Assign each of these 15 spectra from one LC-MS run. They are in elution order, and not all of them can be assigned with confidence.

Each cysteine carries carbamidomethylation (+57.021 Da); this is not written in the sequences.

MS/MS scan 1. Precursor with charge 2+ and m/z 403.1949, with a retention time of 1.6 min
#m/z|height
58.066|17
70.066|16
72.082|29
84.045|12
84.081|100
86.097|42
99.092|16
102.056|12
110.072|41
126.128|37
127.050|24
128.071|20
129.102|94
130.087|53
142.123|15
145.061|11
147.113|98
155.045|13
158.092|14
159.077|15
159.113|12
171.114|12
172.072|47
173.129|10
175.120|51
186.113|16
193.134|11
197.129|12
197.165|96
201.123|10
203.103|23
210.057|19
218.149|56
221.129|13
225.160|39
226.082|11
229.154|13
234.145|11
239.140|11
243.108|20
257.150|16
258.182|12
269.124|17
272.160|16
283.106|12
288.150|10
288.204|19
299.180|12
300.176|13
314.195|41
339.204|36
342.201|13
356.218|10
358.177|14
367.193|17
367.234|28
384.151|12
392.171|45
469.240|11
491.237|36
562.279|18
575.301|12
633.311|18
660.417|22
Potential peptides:
* GNAAVGCR at M+1: 99%
Modifications: only the fixed ones | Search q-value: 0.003 | Protein: Protein sleepless (C15H9.9, Q18032)
Fragment matches:
- 72.08: imm. V
- 155.05: b2-NH3
- 158.09: y1-NH3
- 172.07: b2
- 175.12: y1
- 226.08: b3-NH3
- 243.11: b3
- 392.17: y3
- 491.24: y4
- 562.28: y5
- 633.31: y6

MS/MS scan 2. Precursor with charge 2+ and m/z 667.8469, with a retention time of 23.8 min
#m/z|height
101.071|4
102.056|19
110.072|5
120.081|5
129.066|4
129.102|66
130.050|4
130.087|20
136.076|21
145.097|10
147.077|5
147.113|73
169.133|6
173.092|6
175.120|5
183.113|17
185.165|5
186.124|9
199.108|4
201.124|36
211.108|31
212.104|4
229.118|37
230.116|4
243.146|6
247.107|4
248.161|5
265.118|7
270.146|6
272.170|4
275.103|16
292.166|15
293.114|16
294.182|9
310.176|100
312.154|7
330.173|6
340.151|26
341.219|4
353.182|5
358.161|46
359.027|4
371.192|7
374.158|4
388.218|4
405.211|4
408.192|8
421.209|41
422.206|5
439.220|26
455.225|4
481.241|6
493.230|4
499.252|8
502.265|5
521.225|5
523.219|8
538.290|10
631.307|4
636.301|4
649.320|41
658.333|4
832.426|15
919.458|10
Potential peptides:
* ATGGKSPVIDCTK at M+1: 99%
Modifications: only the fixed ones | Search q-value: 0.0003 | Protein: Large ribosomal subunit protein uL15 (rpl-27a, Q9BKU5)
Fragment matches:
- 129.10: y1-H2O
- 130.09: y1-NH3
- 145.10: a2
- 147.11: y1
- 173.09: b2
- 212.10: b3-H2O
- 230.12: b3
- 248.16: y2
- 408.19: y3
- 502.27: b6
- 523.22: y4
- 636.30: y5
- 658.33: prec-H2O++
- 832.43: y7
- 919.46: y8

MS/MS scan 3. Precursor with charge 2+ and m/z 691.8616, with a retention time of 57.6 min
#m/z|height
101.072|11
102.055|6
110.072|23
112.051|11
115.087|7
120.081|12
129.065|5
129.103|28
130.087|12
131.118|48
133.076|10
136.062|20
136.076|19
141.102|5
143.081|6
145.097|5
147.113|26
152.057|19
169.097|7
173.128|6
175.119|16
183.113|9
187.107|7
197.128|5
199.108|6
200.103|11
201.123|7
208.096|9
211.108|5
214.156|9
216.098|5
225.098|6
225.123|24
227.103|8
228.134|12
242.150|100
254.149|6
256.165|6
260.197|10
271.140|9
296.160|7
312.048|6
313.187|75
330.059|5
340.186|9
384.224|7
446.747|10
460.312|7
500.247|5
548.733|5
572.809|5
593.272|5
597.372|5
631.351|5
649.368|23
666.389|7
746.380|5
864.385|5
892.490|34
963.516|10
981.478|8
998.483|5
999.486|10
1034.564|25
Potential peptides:
* LQAAP[+15.9949]ECHSLLK: 70%
* none of these: 30%
Fragment matches:
- 101.07: imm. Q
- 102.06: imm. E
- 110.07: imm. H
- 129.10: y1-H2O
- 130.09: y1-NH3
- 147.11: y1
- 214.16: a2
- 225.12: b2-NH3
- 242.15: b2
- 260.20: y2
- 271.14: internal-QAA
- 296.16: b3-NH3
- 313.19: b3
- 384.22: b4
- 460.31: y4
- 500.25: y8++
- 597.37: y5
- 981.48: y8-H2O
- 999.49: y8

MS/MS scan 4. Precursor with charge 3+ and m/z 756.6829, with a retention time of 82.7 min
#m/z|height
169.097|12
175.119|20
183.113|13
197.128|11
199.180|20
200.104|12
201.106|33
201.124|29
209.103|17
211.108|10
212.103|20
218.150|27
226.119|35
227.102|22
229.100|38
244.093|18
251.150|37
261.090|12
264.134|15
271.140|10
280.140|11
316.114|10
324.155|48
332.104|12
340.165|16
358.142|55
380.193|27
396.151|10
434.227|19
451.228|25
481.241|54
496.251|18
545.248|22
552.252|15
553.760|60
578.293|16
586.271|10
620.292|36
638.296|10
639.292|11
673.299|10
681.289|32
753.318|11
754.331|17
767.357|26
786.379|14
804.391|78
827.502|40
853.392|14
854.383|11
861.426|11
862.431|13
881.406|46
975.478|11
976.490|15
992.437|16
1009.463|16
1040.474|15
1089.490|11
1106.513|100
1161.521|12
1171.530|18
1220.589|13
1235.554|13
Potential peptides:
* LHETPPEPMEPQNFGESEAK at M+1: 99%
Modifications: none | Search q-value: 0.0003 | Protein: Conserved oligomeric Golgi complex subunit 8 (cogc-8, O44502)
Fragment matches:
- 201.11: internal-PM-CO
- 201.12: y2-NH3
- 209.10: y4-NH3++
- 218.15: y2
- 226.12: internal-PQ
- 227.10: internal-PE
- 229.10: internal-PM
- 251.15: b2
- 261.09: internal-ME
- 324.16: internal-PPE
- 358.14: internal-EPM
- 380.19: b3
- 434.23: y4
- 451.23: b8++
- 481.24: b4
- 552.25: internal-PPEPM
- 553.76: y10++
- 578.29: b5
- 620.29: y6
- 673.30: internal-PQNFGE
- 681.29: internal-PPEPME
- 767.36: y7
- 786.38: b7-H2O
- 804.39: b7
- 881.41: y8
- 992.44: y9-NH3
- 1009.46: y9
- 1089.49: y10-NH3
- 1106.51: y10
- 1161.52: b10
- 1235.55: y11

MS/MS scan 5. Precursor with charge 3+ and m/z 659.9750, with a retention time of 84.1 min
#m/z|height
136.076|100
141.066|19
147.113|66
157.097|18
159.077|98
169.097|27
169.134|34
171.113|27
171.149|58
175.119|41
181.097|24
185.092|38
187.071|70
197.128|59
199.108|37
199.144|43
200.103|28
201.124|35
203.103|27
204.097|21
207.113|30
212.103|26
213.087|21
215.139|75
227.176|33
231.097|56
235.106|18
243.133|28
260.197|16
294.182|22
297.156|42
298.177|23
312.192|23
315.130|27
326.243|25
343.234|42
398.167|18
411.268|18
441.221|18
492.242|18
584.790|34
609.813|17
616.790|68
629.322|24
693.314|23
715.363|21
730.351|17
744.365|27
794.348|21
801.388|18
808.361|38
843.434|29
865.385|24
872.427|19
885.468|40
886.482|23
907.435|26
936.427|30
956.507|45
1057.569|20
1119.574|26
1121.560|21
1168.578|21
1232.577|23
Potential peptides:
* DAQTELSPAQAATHDFM[+15.9949]K at M+1: 98%
Modifications: oxidation on M17 | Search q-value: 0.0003 | Protein: Ubiquitin-like modifier-activating enzyme 5 (uba-5, P91430)
Fragment matches:
- 147.11: y1
- 159.08: a2
- 187.07: b2
- 297.16: internal-PAQ
- 298.18: internal-LSP
- 315.13: b3
- 398.17: b4-H2O
- 441.22: y3
- 492.24: y4-CH4SO
- 584.79: y11-CH4SO++
- 616.79: y11++
- 693.31: y5
- 730.35: y6-CH4SO
- 794.35: y6
- 801.39: y7-CH4SO
- 865.39: y7
- 872.43: y8-CH4SO
- 936.43: y8
- 1168.58: y11-CH4SO
- 1232.58: y11

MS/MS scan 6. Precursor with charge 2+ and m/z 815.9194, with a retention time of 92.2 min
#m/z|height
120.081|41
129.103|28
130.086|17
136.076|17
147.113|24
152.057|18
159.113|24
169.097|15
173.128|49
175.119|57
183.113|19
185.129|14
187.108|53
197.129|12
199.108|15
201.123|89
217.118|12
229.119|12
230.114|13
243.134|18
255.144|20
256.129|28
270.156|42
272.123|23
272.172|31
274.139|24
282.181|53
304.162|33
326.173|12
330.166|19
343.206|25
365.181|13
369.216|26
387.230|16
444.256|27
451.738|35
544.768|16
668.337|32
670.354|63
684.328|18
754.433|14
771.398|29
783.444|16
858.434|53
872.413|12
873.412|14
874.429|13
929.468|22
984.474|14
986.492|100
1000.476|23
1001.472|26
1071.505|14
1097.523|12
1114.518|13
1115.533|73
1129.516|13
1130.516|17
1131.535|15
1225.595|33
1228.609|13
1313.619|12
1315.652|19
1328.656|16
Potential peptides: not identified

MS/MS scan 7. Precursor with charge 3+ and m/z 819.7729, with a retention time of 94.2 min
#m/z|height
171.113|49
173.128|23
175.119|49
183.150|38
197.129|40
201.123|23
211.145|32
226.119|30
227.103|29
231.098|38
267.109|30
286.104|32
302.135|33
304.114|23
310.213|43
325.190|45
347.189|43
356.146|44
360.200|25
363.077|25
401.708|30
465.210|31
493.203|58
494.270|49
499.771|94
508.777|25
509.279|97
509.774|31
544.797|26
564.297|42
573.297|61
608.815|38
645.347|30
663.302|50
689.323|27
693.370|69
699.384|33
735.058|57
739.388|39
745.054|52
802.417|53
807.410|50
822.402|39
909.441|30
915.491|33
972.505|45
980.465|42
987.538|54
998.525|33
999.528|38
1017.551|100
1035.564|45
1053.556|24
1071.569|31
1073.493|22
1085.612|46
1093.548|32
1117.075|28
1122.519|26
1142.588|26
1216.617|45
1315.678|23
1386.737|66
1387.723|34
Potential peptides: no confident match

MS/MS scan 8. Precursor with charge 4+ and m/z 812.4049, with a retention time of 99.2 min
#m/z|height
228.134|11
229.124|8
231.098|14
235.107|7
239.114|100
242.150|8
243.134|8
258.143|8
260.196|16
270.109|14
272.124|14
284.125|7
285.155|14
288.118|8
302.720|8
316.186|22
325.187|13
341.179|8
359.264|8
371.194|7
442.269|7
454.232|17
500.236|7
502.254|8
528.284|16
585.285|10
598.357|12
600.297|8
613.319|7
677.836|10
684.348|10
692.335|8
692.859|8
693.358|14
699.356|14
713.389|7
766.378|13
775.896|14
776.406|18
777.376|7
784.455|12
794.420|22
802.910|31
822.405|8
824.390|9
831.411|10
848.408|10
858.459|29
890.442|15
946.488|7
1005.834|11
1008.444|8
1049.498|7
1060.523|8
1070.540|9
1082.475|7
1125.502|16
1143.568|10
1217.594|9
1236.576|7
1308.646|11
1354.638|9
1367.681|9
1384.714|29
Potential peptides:
* TESVEEHIEAPMIVEPVHAENETAAAAGGKK at M+2: 60%
* none of these: 40%
Fragment matches:
- 231.10: b2
- 600.30: y13-H2O++
- 677.84: y14++
- 775.90: y16++
- 824.39: b22+++
- 831.41: y17-H2O++
- 946.49: y19++
- 1060.52: y21++
- 1125.50: b10
- 1217.59: y13
- 1354.64: y14

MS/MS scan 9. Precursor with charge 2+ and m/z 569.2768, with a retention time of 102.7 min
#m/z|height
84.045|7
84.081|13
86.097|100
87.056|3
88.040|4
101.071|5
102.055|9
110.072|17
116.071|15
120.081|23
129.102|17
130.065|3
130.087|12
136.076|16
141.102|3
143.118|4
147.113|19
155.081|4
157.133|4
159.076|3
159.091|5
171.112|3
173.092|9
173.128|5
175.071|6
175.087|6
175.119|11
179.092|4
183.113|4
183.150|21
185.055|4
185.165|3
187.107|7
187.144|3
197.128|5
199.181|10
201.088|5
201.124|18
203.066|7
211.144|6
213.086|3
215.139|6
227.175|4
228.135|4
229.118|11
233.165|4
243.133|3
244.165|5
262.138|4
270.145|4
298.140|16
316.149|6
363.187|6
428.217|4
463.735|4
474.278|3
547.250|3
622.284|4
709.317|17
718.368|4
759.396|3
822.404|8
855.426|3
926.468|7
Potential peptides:
* DSLISGW[+15.9949]TDK: 75%
* none of these: 25%
Fragment matches:
- 84.08: imm. K-NH3
- 86.10: imm. L/I
- 88.04: a1
- 129.10: y1-H2O
- 130.09: y1-NH3
- 147.11: y1
- 159.09: imm. W
- 175.07: a2
- 185.06: b2-H2O
- 203.07: b2
- 262.14: y2
- 298.14: b3-H2O
- 316.15: b3
- 363.19: y3
- 547.25: y4-H2O
- 622.28: y5
- 709.32: y6
- 822.40: y7

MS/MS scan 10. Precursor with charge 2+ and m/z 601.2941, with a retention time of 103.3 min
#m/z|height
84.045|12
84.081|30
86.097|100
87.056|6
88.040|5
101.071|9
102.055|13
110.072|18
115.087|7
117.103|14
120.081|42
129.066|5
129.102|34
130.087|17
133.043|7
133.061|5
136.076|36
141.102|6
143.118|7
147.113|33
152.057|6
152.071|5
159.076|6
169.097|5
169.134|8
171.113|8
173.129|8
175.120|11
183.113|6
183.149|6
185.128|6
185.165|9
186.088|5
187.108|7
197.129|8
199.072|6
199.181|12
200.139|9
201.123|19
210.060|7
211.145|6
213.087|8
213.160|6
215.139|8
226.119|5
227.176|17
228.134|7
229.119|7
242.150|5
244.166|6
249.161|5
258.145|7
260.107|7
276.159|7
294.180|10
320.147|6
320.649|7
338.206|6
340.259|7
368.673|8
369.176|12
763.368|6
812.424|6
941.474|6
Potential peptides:
* VCENAFSVFK at M+1: 65%
* none of these: 35%
Fragment matches:
- 84.05: imm. E-H2O
- 84.08: imm. K-NH3
- 87.06: imm. N
- 102.06: imm. E
- 120.08: imm. F
- 129.10: y1-H2O
- 130.09: y1-NH3
- 133.04: imm. C(cam)
- 147.11: y1
- 260.11: b2
- 294.18: y2
- 812.42: y7
- 941.47: y8

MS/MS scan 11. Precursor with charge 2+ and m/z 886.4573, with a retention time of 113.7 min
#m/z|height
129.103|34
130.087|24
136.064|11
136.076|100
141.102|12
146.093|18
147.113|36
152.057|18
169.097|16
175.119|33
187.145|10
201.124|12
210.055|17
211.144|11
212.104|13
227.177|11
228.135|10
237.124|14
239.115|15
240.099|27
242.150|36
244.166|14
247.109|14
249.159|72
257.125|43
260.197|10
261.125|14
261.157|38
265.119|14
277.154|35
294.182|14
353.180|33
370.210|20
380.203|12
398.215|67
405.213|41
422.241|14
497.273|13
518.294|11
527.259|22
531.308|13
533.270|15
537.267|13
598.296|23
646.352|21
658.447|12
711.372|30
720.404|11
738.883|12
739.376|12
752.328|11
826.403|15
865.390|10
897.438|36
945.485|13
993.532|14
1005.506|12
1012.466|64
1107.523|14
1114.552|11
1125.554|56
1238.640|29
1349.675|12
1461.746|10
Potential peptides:
* YLQQLIDADLAEHGGK at M+1: 99%
Modifications: none | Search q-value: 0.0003 | Protein: Glycolipid transfer protein domain-containing protein (CELE_Y82E9BR.14, Q9BKS2)
Fragment matches:
- 129.10: y1-H2O
- 130.09: y1-NH3
- 136.08: imm. Y
- 147.11: y1
- 227.18: internal-LI
- 242.15: internal-LQ
- 249.16: a2
- 257.13: internal-QQ
- 261.16: y3
- 277.15: b2
- 370.21: internal-LQQ
- 380.20: y4-H2O
- 398.22: y4
- 405.21: b3
- 527.26: y5
- 533.27: b4
- 598.30: y6
- 646.35: b5
- 711.37: y7
- 738.88: y14-H2O++
- 739.38: y14-NH3++
- 826.40: y8
- 897.44: y9
- 945.49: b8
- 1012.47: y10
- 1107.52: y11-H2O
- 1125.55: y11
- 1238.64: y12
- 1349.68: y13-NH3

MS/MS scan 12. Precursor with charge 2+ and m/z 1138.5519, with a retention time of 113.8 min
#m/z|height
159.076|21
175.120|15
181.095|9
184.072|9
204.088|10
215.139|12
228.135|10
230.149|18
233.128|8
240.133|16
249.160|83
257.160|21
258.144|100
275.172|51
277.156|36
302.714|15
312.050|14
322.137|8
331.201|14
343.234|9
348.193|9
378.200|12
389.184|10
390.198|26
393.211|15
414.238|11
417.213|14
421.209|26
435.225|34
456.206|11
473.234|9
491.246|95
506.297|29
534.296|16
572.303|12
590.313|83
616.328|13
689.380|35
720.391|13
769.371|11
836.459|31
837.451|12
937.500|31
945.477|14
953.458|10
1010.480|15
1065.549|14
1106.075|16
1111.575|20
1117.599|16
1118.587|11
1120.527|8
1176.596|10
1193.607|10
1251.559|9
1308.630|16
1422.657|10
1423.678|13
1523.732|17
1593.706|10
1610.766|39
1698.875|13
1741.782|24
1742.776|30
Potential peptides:
* YITGVMSTNDQQTFVVTDQK at M+1: 99%
Modifications: none | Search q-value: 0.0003 | Protein: Peptidase M3A/M3B catalytic domain-containing protein (eelo-2, O62512)
Fragment matches:
- 159.08: internal-TG
- 215.14: internal-IT
- 249.16: a2
- 257.16: y2-H2O
- 258.14: y2-NH3
- 275.17: y2
- 277.16: b2
- 348.19: internal-TFV
- 378.20: b3
- 389.18: internal-TGVM
- 390.20: y3
- 417.21: b4-H2O
- 435.23: b4
- 473.23: y4-H2O
- 491.25: y4
- 506.30: a5
- 534.30: b5
- 572.30: y5-H2O
- 590.31: y5
- 689.38: y6
- 836.46: y7
- 937.50: y8
- 1065.55: y9
- 1176.60: y10-NH3
- 1193.61: y10
- 1308.63: y11
- 1523.73: y13
- 1610.77: y14
- 1741.78: y15
- 1742.78: y15 isotope

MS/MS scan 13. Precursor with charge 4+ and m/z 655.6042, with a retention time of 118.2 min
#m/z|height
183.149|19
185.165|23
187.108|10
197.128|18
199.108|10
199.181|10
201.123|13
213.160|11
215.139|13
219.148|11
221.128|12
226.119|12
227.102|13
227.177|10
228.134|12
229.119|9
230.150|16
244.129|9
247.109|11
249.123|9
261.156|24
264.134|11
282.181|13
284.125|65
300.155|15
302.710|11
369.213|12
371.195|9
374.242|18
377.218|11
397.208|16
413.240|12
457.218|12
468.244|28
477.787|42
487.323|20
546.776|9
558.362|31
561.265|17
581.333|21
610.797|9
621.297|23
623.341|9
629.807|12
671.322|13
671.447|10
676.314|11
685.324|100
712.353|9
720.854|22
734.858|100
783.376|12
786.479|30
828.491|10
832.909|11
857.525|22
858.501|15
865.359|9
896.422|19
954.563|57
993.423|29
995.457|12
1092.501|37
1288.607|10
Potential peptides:
* FTKPATEEAHEQVPVPADIALLNK at M+1: 99%
Modifications: none | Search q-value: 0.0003 | Protein: RNA helicase (ddx-19, Q22308)
Fragment matches:
- 197.13: internal-VP
- 199.18: internal-LL-CO
- 201.12: internal-DI-CO
- 221.13: a2
- 227.18: internal-LL
- 228.13: internal-QV
- 229.12: internal-DI
- 230.15: internal-TK
- 244.13: y2-NH3
- 249.12: b2
- 261.16: y2
- 284.13: internal-PAD
- 300.16: internal-ADI
- 371.20: internal-ADIA
- 374.24: y3
- 377.22: b3
- 397.21: internal-PADI
- 413.24: internal-DIAL
- 457.22: b12+++
- 468.24: internal-PADIA
- 477.79: y9++
- 487.32: y4
- 558.36: y5
- 581.33: internal-PADIAL
- 621.30: b11++
- 671.45: y6
- 676.31: b12-H2O++
- 685.32: b12++
- 734.86: b13++
- 783.38: b14++
- 786.48: y7
- 832.91: b15++
- 954.56: y9

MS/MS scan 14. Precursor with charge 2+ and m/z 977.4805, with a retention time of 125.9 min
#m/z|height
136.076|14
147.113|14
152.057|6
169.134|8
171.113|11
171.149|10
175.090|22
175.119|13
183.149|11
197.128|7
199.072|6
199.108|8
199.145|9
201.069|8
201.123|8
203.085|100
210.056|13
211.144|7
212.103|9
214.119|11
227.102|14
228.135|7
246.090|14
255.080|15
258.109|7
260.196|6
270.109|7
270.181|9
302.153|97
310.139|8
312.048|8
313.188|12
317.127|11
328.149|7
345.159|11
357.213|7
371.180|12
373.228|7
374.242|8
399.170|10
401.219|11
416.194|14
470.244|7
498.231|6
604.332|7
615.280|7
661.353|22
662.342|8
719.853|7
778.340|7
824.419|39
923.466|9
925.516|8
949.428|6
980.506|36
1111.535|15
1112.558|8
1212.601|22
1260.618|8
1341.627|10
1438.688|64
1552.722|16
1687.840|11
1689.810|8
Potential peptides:
* MAVVNPETMGVYGTENLK at M+1: 99%
Modifications: none | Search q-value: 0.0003 | Protein: Glucose-methanol-choline oxidoreductase N-terminal domain-containing protein (chdh-1, Q18429)
Fragment matches:
- 136.08: imm. Y
- 147.11: y1
- 171.11: internal-AV
- 171.15: internal-VV-CO
- 175.09: a2
- 199.11: internal-PE-CO
- 199.15: internal-VV
- 203.09: b2
- 212.10: internal-NP
- 214.12: internal-VN
- 227.10: internal-PE
- 228.14: internal-NL
- 260.20: y2
- 270.18: internal-AVV
- 302.15: b3
- 310.14: internal-PET-H2O
- 313.19: internal-VVN
- 328.15: internal-PET
- 357.21: y3-NH3
- 373.23: a4
- 374.24: y3
- 401.22: b4
- 498.23: b5-NH3
- 604.33: y5
- 615.28: internal-PETMGV
- 661.35: y6
- 719.85: y13++
- 824.42: y7
- 923.47: y8
- 980.51: y9
- 1111.54: y10
- 1212.60: y11
- 1341.63: y12
- 1438.69: y13
- 1552.72: y14

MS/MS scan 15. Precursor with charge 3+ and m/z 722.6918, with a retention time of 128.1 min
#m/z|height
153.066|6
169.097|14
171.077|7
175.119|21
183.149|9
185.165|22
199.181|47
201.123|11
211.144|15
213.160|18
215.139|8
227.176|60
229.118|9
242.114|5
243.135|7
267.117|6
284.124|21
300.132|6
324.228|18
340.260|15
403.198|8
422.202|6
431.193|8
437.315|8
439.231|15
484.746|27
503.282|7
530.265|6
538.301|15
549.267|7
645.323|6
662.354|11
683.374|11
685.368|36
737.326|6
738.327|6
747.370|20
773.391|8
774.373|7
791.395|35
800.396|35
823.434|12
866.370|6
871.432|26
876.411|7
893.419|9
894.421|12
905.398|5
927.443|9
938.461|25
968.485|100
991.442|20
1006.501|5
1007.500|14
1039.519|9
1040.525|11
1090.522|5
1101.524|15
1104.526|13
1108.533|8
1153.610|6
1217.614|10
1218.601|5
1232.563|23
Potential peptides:
* KYEQLEFSTAPADFVYTR at M+1: 99%
Modifications: none | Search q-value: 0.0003 | Protein: Vitelline membrane outer layer protein 1 (CELE_Y57G11A.2, G5EBG1)
Fragment matches:
- 169.10: internal-AP
- 175.12: y1
- 215.14: internal-LE-CO
- 243.14: internal-LE
- 284.12: internal-PAD
- 403.20: b3-H2O
- 422.20: y3-NH3
- 431.19: internal-PADF
- 439.23: y3
- 484.75: y8++
- 530.27: internal-PADFV
- 538.30: y4
- 549.27: b4
- 645.32: b5-NH3
- 662.35: b5
- 685.37: y5
- 773.39: b6-H2O
- 774.37: b6-NH3
- 791.40: b6
- 800.40: y6
- 871.43: y7
- 938.46: b7
- 968.49: y8
- 1039.52: y9
- 1040.53: y9 isotope
- 1108.53: b9-H2O

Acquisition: The study covers Caenorhabditis elegans and Homo sapiens. Protease used: trypsin. The fragmentation method was HCD, and the measurements were made on Q Exactive HF.